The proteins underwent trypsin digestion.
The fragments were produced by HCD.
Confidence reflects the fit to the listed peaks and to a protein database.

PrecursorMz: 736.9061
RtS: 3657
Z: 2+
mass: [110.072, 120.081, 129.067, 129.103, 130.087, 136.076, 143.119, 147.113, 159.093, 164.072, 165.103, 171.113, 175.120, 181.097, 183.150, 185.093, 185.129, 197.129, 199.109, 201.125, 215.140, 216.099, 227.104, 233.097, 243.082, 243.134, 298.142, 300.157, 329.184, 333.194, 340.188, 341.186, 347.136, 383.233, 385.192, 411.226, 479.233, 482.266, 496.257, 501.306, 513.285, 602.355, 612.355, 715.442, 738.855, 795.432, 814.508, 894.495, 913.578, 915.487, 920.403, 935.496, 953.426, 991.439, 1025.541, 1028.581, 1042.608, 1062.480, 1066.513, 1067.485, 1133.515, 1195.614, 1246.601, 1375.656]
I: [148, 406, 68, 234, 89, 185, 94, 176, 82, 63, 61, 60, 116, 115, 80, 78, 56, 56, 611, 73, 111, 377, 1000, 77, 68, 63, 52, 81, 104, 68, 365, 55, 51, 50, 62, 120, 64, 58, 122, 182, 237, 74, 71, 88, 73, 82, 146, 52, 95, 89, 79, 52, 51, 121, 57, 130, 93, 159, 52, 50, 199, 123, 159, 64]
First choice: EMGLEVVLTPTGVK
ID confidence: high, 90%
PTMs: none
Elemental formula: C65H113N15O21S
Theoretical neutral mass: 1471.7956 Da
Precursor error: +1.4 ppm
Intensity explained: 15%
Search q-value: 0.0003
Order taken from the database: E1-E5, P10-V13
Fragment matches:
m/z 129.103: y1-H2O
m/z 501.306: y5
m/z 147.113: y1
m/z 814.508: y8
m/z 913.578: y9
m/z 130.087: y1-NH3
m/z 715.442: y7
m/z 233.097: a2
m/z 602.355: y6
m/z 243.082: b2-H2O